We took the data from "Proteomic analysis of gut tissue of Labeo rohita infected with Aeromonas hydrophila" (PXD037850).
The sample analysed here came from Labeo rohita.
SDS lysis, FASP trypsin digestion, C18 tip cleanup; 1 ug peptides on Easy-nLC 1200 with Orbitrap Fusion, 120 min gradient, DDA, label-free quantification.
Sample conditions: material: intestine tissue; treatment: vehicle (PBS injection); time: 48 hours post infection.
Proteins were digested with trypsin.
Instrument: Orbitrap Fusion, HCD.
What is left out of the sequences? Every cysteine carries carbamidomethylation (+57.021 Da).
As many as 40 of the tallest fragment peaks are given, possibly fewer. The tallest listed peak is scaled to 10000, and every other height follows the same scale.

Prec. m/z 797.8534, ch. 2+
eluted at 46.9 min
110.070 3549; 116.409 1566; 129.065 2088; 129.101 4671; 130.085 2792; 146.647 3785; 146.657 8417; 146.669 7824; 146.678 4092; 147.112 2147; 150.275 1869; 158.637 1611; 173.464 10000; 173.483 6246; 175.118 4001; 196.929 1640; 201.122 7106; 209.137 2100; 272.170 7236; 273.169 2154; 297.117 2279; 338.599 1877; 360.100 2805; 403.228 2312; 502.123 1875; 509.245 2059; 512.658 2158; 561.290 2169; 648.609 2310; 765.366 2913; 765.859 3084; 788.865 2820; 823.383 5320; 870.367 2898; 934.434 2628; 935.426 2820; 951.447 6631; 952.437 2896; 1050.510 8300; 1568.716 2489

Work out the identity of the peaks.
147.112 = y1 +K; 403.228 = y4 +GQA; 561.290 = y6 +AS; 823.383 = y8 +FD; 951.447 = y9 +Q; 1050.510 = y10 +V; 360.100 = b3 +DDE; 129.101 = y1-H2O; 130.085 = y1-NH3; 201.122 = y2-NH3; 934.434 = y9-NH3

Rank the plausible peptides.
DDEGQVQFDASGQAK
Certainty: 99%
Alternatives: nothing close

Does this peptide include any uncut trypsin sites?
Zero missed sites.